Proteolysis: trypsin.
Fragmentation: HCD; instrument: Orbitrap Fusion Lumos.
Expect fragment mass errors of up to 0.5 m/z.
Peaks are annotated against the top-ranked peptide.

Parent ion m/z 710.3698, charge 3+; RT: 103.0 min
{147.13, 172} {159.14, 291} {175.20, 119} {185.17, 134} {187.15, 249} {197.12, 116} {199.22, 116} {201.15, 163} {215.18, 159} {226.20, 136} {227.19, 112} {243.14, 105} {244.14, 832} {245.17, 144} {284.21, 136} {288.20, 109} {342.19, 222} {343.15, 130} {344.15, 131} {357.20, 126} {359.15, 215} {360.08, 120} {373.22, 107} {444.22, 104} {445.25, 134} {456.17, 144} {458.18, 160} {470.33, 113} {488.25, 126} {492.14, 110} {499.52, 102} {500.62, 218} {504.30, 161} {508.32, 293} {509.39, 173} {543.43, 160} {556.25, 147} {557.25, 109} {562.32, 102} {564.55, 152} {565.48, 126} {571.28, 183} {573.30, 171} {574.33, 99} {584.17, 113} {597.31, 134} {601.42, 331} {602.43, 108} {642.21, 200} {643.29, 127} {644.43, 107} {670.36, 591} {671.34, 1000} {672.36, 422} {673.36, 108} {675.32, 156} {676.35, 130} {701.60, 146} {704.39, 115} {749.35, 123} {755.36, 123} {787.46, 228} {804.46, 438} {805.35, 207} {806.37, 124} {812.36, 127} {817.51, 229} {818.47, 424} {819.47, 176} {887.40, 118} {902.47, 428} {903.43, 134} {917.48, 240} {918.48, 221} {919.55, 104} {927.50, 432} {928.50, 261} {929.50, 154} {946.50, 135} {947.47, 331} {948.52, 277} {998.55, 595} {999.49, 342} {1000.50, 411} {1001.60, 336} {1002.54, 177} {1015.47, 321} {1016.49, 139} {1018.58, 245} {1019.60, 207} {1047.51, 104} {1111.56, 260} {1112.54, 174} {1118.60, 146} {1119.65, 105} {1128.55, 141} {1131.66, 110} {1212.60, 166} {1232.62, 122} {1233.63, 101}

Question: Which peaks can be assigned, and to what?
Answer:
147.13: y1
226.20: y2-H2O
244.14: y2
357.20: y3
470.33: y4
504.30: b4
556.25: y9++
675.32: b6
804.46: b7
805.35: b7 isotope
812.36: y6
917.48: b8
927.50: y7
928.50: y7 isotope
998.55: y8
999.49: y8 isotope
1018.58: b9
1111.56: y9
1112.54: y9 isotope
1131.66: b10
1212.60: y10

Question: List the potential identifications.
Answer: KFLDGNELTLADC[Nethylmaleimide]NLLPK (almost certain)

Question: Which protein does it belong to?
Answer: Chloride intracellular channel protein 1 (CLIC1, O00299, Homo sapiens), residues 166 to 183; it is shared, with other genes numbering 1.